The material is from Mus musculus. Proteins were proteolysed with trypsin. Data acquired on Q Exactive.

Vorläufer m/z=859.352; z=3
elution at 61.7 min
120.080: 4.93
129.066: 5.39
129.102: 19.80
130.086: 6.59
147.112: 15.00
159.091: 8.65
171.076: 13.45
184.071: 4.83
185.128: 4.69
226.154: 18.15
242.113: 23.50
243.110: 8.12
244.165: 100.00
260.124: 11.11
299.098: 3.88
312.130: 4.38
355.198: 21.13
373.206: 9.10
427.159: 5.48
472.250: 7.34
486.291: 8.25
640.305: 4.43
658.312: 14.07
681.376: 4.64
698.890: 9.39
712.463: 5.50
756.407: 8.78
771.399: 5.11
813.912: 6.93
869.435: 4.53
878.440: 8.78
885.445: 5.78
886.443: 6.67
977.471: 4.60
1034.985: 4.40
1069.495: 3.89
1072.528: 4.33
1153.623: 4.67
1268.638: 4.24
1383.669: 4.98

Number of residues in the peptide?
It has 22 residues.

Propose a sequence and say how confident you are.
AGNS(ph)DS(ph)EEDDANERVDLILEPK (confident)

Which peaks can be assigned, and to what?
m/z 147.112: y1 +K
m/z 244.165: y2 +P
m/z 373.206: y3 +E
m/z 486.291: y4 +L
m/z 712.463: y6 +LI
m/z 698.890: y12++
m/z 756.407: y13++ +D
m/z 813.912: y14++ +D
m/z 878.440: y15++ +E
m/z 129.066: b2 +AG
m/z 243.110: b3 +N
m/z 129.102: y1-H2O
m/z 130.086: y1-NH3
m/z 226.154: y2-H2O
m/z 355.198: y3-H2O
m/z 869.435: y15-H2O++
m/z 977.471: y17-H3PO4++
m/z 1034.985: y18-H3PO4++
m/z 312.130: b4-H3PO4
m/z 427.159: b5-H3PO4

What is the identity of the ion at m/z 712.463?
At m/z 712.463 the ion is y6, which denotes the last 6 residues (LILEPK), charge 1+.

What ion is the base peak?
The m/z 244.165 peak is y2, meaning the last 2 residues (PK), charge 1+.

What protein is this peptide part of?
WASH complex subunit 2 (Washc2, Q6PGL7), residues 154 to 175.

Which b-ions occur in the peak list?
b2 and b3.